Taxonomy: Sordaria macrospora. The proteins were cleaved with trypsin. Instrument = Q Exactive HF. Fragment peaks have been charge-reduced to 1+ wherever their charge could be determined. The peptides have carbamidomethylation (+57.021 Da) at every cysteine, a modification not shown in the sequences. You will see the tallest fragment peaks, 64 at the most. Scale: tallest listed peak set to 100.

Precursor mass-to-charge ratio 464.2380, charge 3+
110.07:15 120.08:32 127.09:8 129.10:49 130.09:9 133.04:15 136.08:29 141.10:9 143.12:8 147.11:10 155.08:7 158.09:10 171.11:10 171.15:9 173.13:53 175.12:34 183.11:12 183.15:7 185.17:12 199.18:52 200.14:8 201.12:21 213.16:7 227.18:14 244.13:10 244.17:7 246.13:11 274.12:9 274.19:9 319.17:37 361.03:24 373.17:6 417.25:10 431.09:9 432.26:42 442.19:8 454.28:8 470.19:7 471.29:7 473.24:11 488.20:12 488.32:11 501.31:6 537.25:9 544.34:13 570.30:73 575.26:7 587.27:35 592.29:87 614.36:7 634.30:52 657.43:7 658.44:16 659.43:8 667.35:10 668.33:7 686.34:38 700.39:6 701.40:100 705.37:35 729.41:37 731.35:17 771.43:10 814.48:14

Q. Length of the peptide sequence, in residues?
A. 12 residues.

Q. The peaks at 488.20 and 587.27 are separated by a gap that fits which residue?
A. The gap is 99.07, which matches valine (V), residue mass 99.07.

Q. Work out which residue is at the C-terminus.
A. Residue: arginine (R).

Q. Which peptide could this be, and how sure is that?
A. KDEDVVICLSGR (confidence 99%)

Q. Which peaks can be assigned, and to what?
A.
133.04 → imm(C(cam))
158.09 → y1-NH3
175.12 → y1
244.13 → b2
319.17 → y3
373.17 → b3
432.26 → y4
470.19 → b4-H2O
488.20 → b4
575.26 → y5-NH3
587.27 → b5
592.29 → y5
668.33 → b6-H2O
686.34 → b6
705.37 → y6

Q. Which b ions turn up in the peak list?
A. b2, b3, b4, b5 and b6.

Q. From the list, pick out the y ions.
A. y1, y3, y4, y5 and y6.

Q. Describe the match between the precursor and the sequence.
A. By calculation the m/z is 464.2380, which means an error of 0.0 ppm.

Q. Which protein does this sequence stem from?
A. Tryptophan synthase (SMACR_08139, A0A8S8ZDN7), residues 672 to 683.